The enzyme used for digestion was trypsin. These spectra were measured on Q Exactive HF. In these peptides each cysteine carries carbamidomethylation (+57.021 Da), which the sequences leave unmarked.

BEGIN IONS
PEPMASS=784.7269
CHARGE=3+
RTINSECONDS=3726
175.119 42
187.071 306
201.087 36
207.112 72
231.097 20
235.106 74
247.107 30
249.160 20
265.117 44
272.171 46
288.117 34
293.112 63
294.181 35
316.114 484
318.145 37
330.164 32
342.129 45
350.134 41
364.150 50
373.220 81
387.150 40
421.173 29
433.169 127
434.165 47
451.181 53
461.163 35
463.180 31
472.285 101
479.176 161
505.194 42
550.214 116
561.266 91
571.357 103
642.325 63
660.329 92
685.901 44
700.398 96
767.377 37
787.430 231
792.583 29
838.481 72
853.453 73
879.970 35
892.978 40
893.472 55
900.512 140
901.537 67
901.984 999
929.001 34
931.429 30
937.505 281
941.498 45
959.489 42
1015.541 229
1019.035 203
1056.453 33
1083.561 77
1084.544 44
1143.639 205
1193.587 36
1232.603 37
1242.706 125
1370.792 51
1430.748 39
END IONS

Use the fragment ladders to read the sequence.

Precursor m/z 784.7269 at 3+ works out to 2351.159 Da neutral mass.

y ions: C-terminus first, starting mass water plus a proton (19.018):
y1 175.119: +156.101 = R
y2 272.171: +97.052 = P
y3 373.220: +101.049 = T
y4 472.285: +99.065 = V
y5 571.357: +99.072 = V
y6 700.398: +129.041 = E
y7 787.430: +87.032 = S
y8 900.512: +113.082 = L/I
y9 1015.541: +115.029 = D
y10 1143.639: +128.098 = K
y11 1242.706: +99.067 = V
y12 1370.792: +128.086 = K
MH+ - last y ion: 981.37 = a stretch of undetermined residues

The b-ion series, read from the N-terminus, with a start of 1.007 (one proton):
b(n) 187.071: +186.064 = maybe W, or A + D, or E + G; order not shown
b(n) 316.114: +129.043 = maybe E
b(n) 479.176: +163.062 = Y
b(n) 550.214: +71.038 = A

Across the two ladders, b 550.214 to the complement of y 1370.792: 432.17 = a stretch of undetermined residues

Partial sequence: <186.064><129.043>YA<432.17>KVKDLSEVVTPR. Each L may be isoleucine.

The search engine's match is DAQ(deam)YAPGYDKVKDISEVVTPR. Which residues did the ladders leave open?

DA weighs 186.064, for the gap of 186.064.
Q(deam) weighs 129.043, for the gap of 129.043.
PGYD weighs 432.164, for the gap of 432.17.
Its calculated mass is 2351.165 Da, and the precursor gives 2351.159.

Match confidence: 0.99
Matched peaks:
175.119	y(1)
187.071	b(2)
201.087	int(AQ(deam))
207.112	int(YA-28)
235.106	int(YA)
265.117	int(Q(deam)Y-28)
272.171	y(2)
288.117	a(3)
293.112	int(Q(deam)Y)
316.114	b(3)
318.145	int(PGY)
330.164	int(ISE)
364.150	int(AQ(deam)Y)
373.220	y(3)
433.169	int(PGYD)
451.181	a(4)
461.163	b(4)-18
472.285	y(4)
479.176	b(4)
550.214	b(5)
561.266	int(PGYDK)
571.357	y(5)
685.901	y(12)^2
700.398	y(6)
787.430	y(7)
853.453	y(15)^2
892.978	y(16)-18^2
893.472	y(16)-17^2
900.512	y(8)
901.984	y(16)^2
929.001	y(17)-17^2
937.505	y(17)^2
1015.541	y(9)
1019.035	y(18)^2
1083.561	y(19)^2
1143.639	y(10)
1242.706	y(11)
1370.792	y(12)